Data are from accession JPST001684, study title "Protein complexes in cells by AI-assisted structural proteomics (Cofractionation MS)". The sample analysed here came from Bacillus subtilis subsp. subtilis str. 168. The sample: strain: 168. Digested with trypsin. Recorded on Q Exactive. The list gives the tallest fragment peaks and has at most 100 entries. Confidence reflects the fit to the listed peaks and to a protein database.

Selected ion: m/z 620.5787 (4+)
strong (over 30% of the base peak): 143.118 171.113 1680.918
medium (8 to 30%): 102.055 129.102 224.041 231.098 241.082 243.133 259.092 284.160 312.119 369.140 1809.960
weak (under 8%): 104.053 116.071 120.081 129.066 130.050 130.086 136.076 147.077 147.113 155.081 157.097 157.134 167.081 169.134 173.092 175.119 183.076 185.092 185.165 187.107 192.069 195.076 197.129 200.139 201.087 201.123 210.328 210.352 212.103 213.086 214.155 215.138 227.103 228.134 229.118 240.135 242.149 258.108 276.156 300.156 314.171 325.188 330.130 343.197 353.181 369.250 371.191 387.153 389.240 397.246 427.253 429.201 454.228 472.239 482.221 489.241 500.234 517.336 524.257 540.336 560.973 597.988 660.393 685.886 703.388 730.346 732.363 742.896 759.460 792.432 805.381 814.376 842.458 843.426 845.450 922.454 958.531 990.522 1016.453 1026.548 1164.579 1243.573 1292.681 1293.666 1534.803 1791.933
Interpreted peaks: 147.113 is y1 +K | 276.156 is y2 +E | 389.240 is y3 +I | 517.336 is y4 +K | 660.393 is y5 +E(+14.02) | 759.460 is y6 +V | 742.896 is y12^2 | 792.432 is y13^2 +V | 1680.918 is y14 +P | 560.973 is y14^3 | 1809.960 is y15 +E | 990.522 is y17^2 +GI | 171.113 is b2 +AV | 300.156 is b3 +E | 429.201 is b4 +E | 500.234 is b5 +A | 129.102 is y1-H2O | 130.086 is y1-NH3 | 1791.933 is y15-H2O | 482.221 is b5-H2O | 143.118 is a2 | 472.239 is a5 | 129.066 is int. AG | 169.134 is int. PV-CO | 173.092 is int. EA-CO | 183.076 is int. EA-H2O | 197.129 is int. PV | 201.087 is int. EA | 201.123 is int. VE-CO | 215.138 is int. IE-CO | 227.103 is int. EP | 229.118 is int. VE | 231.098 is int. EE-CO | 241.082 is int. EE-H2O | 242.149 is int. AGI | 243.133 is int. IE | 258.108 is int. EAG | 259.092 is int. EE | 312.119 is int. EEA-H2O | 330.130 is int. EEA | 371.191 is int. EAGI | 387.153 is int. EEAG | 102.055 is E immonium
Suggested sequence: AVEEAGIEPVDRPEIDVE(+14.02)KIEK
Estimated confidence: good
Monoisotopic mass: 2478.2853 Da | Share of listed intensity explained: 68% | Protein: Trigger factor (tig, P80698) | Position in protein: 79-100 | Measured neutral mass: 2478.286 Da | Order not shown by the fragments: A1-V2, G6-I7, D11-D16